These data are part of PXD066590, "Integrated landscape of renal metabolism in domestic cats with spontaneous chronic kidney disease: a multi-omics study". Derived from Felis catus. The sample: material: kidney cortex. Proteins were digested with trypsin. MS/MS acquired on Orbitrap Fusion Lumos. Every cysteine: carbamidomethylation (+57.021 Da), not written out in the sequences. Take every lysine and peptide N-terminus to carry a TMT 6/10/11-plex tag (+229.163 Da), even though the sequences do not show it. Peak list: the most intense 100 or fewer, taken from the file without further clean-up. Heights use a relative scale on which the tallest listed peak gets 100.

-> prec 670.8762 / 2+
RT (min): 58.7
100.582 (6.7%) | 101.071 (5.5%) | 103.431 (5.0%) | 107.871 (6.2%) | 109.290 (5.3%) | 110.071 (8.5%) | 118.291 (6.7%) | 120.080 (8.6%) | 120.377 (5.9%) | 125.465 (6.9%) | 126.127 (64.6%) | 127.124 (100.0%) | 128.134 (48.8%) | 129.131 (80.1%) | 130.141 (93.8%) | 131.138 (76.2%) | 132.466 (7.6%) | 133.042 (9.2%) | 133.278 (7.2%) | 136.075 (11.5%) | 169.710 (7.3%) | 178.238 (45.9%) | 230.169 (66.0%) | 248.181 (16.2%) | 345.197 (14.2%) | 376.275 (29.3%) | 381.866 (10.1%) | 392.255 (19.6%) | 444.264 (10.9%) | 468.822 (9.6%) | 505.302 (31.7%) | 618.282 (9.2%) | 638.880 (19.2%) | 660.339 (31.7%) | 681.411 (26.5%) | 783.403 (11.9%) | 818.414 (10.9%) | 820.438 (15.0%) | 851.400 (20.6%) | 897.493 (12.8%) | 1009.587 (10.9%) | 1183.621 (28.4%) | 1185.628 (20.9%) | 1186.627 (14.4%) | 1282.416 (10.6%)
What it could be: {"DVTDSAFK": "98%"}
Theoretical neutral mass: 1339.7389 Da; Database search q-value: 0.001; Precursor neutral mass: 1339.738 Da
Labelled peaks:
376.275 y1
681.411 y4
897.493 y6
345.197 b1
444.264 b2
660.339 b4
818.414 b6
120.080 immonium F
230.169 tag ion
126.127 tag reporter
127.124 tag reporter
128.134 tag reporter
129.131 tag reporter
130.141 tag reporter
131.138 tag reporter